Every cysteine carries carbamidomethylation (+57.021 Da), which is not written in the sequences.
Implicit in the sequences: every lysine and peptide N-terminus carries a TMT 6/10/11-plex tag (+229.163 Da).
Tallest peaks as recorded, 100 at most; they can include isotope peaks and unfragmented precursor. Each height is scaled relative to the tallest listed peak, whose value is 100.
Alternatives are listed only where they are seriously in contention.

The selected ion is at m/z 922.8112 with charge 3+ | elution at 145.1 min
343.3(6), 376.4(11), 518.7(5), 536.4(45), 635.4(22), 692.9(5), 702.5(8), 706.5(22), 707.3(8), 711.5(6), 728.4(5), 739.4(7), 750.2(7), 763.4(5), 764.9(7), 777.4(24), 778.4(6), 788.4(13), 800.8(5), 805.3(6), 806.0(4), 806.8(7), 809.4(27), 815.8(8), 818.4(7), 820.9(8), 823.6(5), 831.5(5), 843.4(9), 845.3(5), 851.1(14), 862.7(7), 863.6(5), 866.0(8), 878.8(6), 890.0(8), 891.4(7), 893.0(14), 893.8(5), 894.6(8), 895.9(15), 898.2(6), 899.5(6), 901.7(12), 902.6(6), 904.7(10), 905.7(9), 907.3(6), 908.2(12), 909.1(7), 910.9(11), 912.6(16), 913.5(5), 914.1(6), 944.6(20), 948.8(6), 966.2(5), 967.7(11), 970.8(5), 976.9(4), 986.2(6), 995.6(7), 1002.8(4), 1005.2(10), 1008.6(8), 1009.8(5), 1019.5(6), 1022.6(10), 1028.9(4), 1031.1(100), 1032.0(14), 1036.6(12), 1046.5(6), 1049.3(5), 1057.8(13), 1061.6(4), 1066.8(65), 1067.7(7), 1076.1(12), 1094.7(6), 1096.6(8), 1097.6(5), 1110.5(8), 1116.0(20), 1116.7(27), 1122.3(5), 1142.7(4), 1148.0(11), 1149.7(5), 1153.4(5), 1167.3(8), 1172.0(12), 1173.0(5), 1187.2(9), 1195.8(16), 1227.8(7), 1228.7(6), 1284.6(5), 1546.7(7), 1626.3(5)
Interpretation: ISANIDTPEGGFDAIMQAAVCK
Est. probability: 99%
Next best: n/a
PTMs: only the fixed ones
Formula: C114[13C]8H198N28[15N]2O38S2
Theoretical neutral mass: 2765.4134 Da
Mass error: -0.6 ppm
Share of listed intensity explained: 46%
Protein's organism: Homo sapiens
Precursor neutral mass: 2765.412 Da
Residues the ladder does not order: S2-I5, P8-G10, G11-D13, M16-Q17
Fragment matches: 343.3 b(1); 376.4 y(1); 536.4 y(2); 635.4 y(3); 706.5 y(4); 707.3 y(4) M+1; 711.5 b(5)-NH3; 728.4 b(5); 764.9 b(13)-H2O++; 777.4 y(5); 778.4 y(5) M+1; 809.4 b(14)++; 843.4 b(6); 866.0 b(15)++; 944.6 b(7); 995.6 b(17)++; 1031.1 b(18)++; 1036.6 y(7); 1057.8 b(19)-H2O++; 1066.8 b(19)++; 1116.0 b(20)++; 1142.7 a(9); 1149.7 y(8); 1187.2 b(21)-H2O++; 1227.8 b(10); 1228.7 b(10) M+1; 1546.7 b(13)

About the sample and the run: The biological source of the sample is Homo sapiens. Proteins were proteolysed with trypsin. Recorded with CID fragmentation (instrument: Orbitrap Fusion Lumos). MS2 resolution: low (0.5 m/z tolerance).